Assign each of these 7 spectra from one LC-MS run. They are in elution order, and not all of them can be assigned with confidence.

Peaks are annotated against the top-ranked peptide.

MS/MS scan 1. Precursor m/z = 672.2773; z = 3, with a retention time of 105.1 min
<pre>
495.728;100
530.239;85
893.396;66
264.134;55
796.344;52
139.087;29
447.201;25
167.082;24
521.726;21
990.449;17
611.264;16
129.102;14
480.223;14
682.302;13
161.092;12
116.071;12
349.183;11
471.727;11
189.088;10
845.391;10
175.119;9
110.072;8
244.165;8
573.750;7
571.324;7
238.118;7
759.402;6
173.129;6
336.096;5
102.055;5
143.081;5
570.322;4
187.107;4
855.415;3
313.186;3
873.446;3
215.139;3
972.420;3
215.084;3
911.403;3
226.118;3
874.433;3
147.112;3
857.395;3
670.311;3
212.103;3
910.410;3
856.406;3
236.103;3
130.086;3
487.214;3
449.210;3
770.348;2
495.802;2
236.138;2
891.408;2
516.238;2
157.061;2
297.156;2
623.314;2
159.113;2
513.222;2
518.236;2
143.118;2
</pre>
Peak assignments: nothing assigned
Match: no reliable match

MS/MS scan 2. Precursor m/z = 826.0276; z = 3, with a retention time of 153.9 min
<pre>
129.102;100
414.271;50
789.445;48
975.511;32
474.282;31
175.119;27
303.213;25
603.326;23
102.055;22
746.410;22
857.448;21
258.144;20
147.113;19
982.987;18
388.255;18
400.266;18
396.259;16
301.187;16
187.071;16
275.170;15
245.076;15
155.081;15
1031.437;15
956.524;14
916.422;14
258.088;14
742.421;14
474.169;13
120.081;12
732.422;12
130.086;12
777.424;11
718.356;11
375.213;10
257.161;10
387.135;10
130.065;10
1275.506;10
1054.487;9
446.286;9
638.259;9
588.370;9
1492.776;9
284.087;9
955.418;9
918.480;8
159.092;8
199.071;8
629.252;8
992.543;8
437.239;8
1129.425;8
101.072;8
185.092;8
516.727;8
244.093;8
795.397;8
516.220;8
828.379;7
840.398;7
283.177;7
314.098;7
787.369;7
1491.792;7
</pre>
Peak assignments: 147.113 [y1 +K], 275.170 [y2 +Q], 388.255 [y3 +L], 588.370 [y5 +SL], 732.422 [y7 +GS], 789.445 [y8 +G], 918.480 [y9 +E], 975.511 [y10 +G], 375.213 [b3 +RAF], 474.282 [b4 +V], 603.326 [b5 +E], 718.356 [b6 +D], 1129.425 [b9 +S[+79.9663]ED], 129.102 [y1-H2O], 130.086 [y1-NH3], 257.161 [y2-H2O], 258.144 [y2-NH3], 787.369 [b7-H3PO4], 916.422 [b8-H3PO4], 1031.437 [b9-H3PO4], 516.220 [b9-H3PO4^2], 1275.506 [b11-H3PO4], 638.259 [b11-H3PO4^2], 446.286 [a4], 244.093 [int DGA], 101.072 [imm(Q)], 102.055 [imm(E)], 120.081 [imm(F)], 516.727 [b9-H3PO4^2 M+1]
Match: RAFVEDS[+79.9663]EDEDGAGEGGSSLLQK [99%]
PTMs: phosphorylation on S7
Share of listed intensity explained: 52%
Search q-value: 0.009
Species: Homo sapiens
Order taken from the database: R1-F3, S7-D9, E10-A13, G17-S18, S19-L20

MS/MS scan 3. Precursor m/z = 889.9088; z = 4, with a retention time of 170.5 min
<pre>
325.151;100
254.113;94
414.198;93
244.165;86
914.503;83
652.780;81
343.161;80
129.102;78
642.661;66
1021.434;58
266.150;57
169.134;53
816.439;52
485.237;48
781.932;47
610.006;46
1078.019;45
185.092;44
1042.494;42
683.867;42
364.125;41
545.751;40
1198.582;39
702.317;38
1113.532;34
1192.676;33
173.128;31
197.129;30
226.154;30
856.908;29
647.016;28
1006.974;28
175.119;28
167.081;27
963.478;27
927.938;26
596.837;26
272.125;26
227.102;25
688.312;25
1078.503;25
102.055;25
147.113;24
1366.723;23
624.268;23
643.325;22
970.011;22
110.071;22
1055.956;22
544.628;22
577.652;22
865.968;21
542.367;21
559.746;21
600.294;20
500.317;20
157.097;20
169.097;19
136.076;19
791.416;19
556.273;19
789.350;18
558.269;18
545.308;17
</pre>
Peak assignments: 147.113 [y1 +K], 244.165 [y2 +P], 542.367 [y5 +KGL], 1192.676 [y11], 596.837 [y11^2], 1366.723 [y13 +SS], 683.867 [y13^2], 781.932 [y15^2 +PV], 963.478 [y18^2 +PVS[+79.9663]], 642.661 [y18^3], 558.269 [b5], 702.317 [b7 +GS], 789.350 [b8 +S], 129.102 [y1-H2O], 226.154 [y2-H2O], 816.439 [y16-H3PO4^2], 856.908 [y16-NH3^2], 865.968 [y17-H3PO4^2], 914.503 [y18-H3PO4^2], 1021.434 [b10-H3PO4], 559.746 [b11-H3PO4^2], 624.268 [b12-H3PO4^2], 652.780 [b13-H3PO4^2], 173.128 [a2], 254.113 [int SSP-H2O], 272.125 [int SSP], 364.125 [int PVS[+79.9663]], 102.055 [imm(E)], 110.071 [imm(H)], 136.076 [imm(Y)]
Match: SLGYHGSSYS[+79.9663]PEGVEPVS[+79.9663]PVSSPSLTHDKGLPK with an M+1 precursor [95%]
PTMs: phosphorylation on S10 and phosphorylation on S18
Share of listed intensity explained: 50%
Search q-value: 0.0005
Species: Homo sapiens
Order taken from the database: S1-H5, G6-S7, Y9-E15, P16-S18, P19-V20, P23-D28, K29-L31

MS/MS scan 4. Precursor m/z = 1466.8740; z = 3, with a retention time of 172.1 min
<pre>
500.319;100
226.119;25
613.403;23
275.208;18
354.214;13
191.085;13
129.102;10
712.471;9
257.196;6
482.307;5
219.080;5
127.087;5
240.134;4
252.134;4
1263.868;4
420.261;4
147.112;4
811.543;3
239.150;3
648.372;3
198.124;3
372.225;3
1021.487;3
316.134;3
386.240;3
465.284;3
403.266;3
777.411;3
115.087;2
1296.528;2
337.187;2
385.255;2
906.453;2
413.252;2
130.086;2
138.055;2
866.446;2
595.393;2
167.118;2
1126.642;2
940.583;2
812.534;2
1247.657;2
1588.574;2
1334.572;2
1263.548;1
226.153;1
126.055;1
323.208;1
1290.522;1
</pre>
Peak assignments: 147.112 [y1 +K], 275.208 [y2 +K], 403.266 [y3 +Q], 500.319 [y4 +P], 613.403 [y5 +I], 712.471 [y6 +V], 811.543 [y7 +V], 940.583 [y8 +E], 1126.642 [y10 +GE], 219.080 [b2 +M[+15.9949]A], 316.134 [b3 +P], 866.446 [b8], 129.102 [y1-H2O], 130.086 [y1-NH3], 257.196 [y2-H2O], 385.255 [y3-H2O], 386.240 [y3-NH3], 482.307 [y4-H2O], 252.134 [b3-CH4SO], 191.085 [a2], 198.124 [int PQ-CO], 226.119 [int PQ], 226.153 [int PK], 323.208 [int PPK], 354.214 [int PQK], 420.261 [int PPPK], 648.372 [int PPPKEV]
Match: M[+15.9949]APPPKEVEEDS[+79.9663]EDEEMS[+79.9663]EDEEDDS[+79.9663]S[+79.9663]GEEVVIPQKK [70%]; alternatively something unlisted [30%]

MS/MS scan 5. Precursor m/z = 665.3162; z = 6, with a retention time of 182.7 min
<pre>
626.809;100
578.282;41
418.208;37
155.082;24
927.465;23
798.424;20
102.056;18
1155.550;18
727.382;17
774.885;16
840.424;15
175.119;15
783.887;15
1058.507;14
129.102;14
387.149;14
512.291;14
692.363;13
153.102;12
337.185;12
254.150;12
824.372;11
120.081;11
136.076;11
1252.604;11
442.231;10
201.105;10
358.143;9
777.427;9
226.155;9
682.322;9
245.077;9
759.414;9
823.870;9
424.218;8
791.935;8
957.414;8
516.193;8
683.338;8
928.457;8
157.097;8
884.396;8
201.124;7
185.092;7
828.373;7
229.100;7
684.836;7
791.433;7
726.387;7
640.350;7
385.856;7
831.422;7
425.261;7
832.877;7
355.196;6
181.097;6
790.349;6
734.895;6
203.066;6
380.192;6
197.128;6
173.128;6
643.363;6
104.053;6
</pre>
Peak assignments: 175.119 [y1 +R], 425.261 [y3 +HL], 512.291 [y4 +S], 640.350 [y5 +Q], 727.382 [y6 +S], 798.424 [y7 +A], 927.465 [y8 +E], 1058.507 [y9 +M], 1155.550 [y10 +P], 578.282 [y10^2], 385.856 [y10^3], 1252.604 [y11 +P], 626.809 [y11^2], 418.208 [y11^3], 884.396 [y16^2], 832.877 [b14^2], 355.196 [y6-H2O^2], 682.322 [y12-H2O^2], 380.192 [b4-H3PO4], 790.349 [b7-H3PO4], 684.836 [b12-H3PO4^2], 783.887 [b14-H3PO4^2], 823.870 [b14-H2O^2], 824.372 [b14-NH3^2], 840.424 [b15-H3PO4^2], 129.102 [int GV-CO], 155.082 [int PG], 157.097 [int GV], 173.128 [int VT-CO], 185.092 [int SP], 197.128 [int PV], 201.105 [int PM-CO], 201.124 [int VT], 203.066 [int SD], 229.100 [int PM], 245.077 [int DE], 254.150 [int PGV], 358.143 [int PME], 387.149 [int PSSD], 442.231 [int PGVTS], 516.193 [int PSSDE], 102.056 [imm(E)], 104.053 [imm(M)]
Match: NS[+79.9663]PVTKT[+79.9663]PPRDLPTIPGVTSPSSDEPPMEASQSHLR with an M+1 precursor [70%]; alternatively NS[+79.9663]PVT[+79.9663]KTPPRDLPTIPGVTSPSSDEPPMEASQSHLR with an M+1 precursor [20%]; alternatively something unlisted [10%]
Species: Homo sapiens

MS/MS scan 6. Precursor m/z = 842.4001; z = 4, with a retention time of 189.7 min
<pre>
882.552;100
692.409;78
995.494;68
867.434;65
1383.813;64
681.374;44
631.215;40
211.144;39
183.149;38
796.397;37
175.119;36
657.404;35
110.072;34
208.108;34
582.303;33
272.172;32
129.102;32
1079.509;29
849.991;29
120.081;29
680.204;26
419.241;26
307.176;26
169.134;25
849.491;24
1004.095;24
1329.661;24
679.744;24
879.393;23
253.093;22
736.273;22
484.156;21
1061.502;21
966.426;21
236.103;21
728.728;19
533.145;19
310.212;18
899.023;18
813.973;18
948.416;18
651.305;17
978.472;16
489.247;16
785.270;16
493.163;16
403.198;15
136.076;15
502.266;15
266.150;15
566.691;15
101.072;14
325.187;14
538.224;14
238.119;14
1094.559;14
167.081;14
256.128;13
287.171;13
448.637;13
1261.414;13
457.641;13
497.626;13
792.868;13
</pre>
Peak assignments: 175.119 [y1 +R], 657.404 [y6], 882.552 [y8 +PK], 1383.813 [y13], 692.409 [y13^2], 813.973 [y16^2 +SGV], 849.491 [y17^2 +A], 899.023 [y18^2 +V], 1004.095 [y20^2 +PL], 253.093 [b2 +HD], 680.204 [b12^2], 728.728 [b13^2 +P], 785.270 [b14^2 +L], 457.641 [b9-H3PO4^2], 497.626 [b9-H2O^2], 493.163 [b10-H3PO4^2], 533.145 [b10-H2O^2], 566.691 [b11-H3PO4^2], 1261.414 [b12-H3PO4], 631.215 [b12-H3PO4^2], 679.744 [b13-H3PO4^2], 183.149 [int PL-CO], 211.144 [int PL], 238.119 [int PAS-H2O], 256.128 [int PAS], 310.212 [int PLV], 325.187 [int GVPA], 403.198 [int PASF], 502.266 [int PASFV], 110.072 [imm(H)], 120.081 [imm(F)], 849.991 [y17^2 M+1]
Match: HDS[+79.9663]SGSGHS[+79.9663]AFEPLVASGVPASFVPKPGSLKR with an M+1 precursor [20%]; alternatively HDS[+79.9663]SGS[+79.9663]GHSAFEPLVASGVPASFVPKPGSLKR with an M+1 precursor [15%]; alternatively HDS[+79.9663]S[+79.9663]GSGHSAFEPLVASGVPASFVPKPGSLKR with an M+1 precursor [15%]; alternatively HDSS[+79.9663]GSGHS[+79.9663]AFEPLVASGVPASFVPKPGSLKR with an M+1 precursor [15%]; alternatively something unlisted [35%]

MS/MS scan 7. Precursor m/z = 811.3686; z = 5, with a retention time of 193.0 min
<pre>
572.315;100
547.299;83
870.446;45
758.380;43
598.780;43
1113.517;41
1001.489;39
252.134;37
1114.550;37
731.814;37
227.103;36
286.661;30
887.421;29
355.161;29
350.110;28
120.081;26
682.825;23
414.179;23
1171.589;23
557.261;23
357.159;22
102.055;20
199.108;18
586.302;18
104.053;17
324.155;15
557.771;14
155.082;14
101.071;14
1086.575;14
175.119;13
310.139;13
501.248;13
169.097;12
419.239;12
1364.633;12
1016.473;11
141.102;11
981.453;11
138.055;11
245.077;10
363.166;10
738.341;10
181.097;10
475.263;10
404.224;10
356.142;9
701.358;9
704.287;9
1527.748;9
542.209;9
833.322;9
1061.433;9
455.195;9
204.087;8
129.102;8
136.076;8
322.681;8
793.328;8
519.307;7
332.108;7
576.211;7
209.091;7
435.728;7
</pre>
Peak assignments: 175.119 [y1 +R], 404.224 [y3 +TQ], 475.263 [y4 +A], 572.315 [y5 +P], 286.661 [y5^2], 701.358 [y6 +E], 758.380 [y7 +G], 887.421 [y8 +E], 1016.473 [y9 +E], 1113.517 [y10 +P], 557.261 [y10^2], 731.814 [y13^2 +PAT[+79.9663]], 419.239 [b3 +RYV], 598.780 [y11-H3PO4^2], 1364.633 [y13-H3PO4], 682.825 [y13-H3PO4^2], 557.771 [b9-NH3^2], 141.102 [int PA-CO], 155.082 [int GP], 169.097 [int PA], 199.108 [int EP-CO], 209.091 [int EP-H2O], 227.103 [int EP], 245.077 [int DE], 324.155 [int EPP], 332.108 [int SDE], 350.110 [int PAT[+79.9663]], 355.161 [int PEQ], 356.142 [int PEE], 363.166 [int QFS], 542.209 [int PEEGE], 704.287 [int PEQFSD], 101.071 [imm(Q)], 102.055 [imm(E)], 104.053 [imm(M)], 120.081 [imm(F)], 136.076 [imm(Y)]
Match: RYVEPPEM[+15.9949]IGPMLPEQFSDEVEPAT[+79.9663]PEEGEPATQR with an M+1 precursor [55%]; alternatively RYVEPPEMIGPM[+15.9949]LPEQFSDEVEPAT[+79.9663]PEEGEPATQR with an M+1 precursor [35%]
Species: Homo sapiens

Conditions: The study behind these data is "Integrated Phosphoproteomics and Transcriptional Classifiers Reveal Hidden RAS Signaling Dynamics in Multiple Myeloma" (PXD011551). Species of origin: Homo sapiens. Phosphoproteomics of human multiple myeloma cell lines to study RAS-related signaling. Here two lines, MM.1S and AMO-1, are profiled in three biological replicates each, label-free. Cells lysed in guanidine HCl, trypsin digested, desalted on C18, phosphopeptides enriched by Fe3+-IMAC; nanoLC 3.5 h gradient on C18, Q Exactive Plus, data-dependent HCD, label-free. Sample conditions: health: multiple myeloma; strain: AMO-1; extract: phosphopeptide enrichment (Fe3+-IMAC). Proteins were cut into peptides with trypsin. These are HCD spectra acquired on Q Exactive Plus.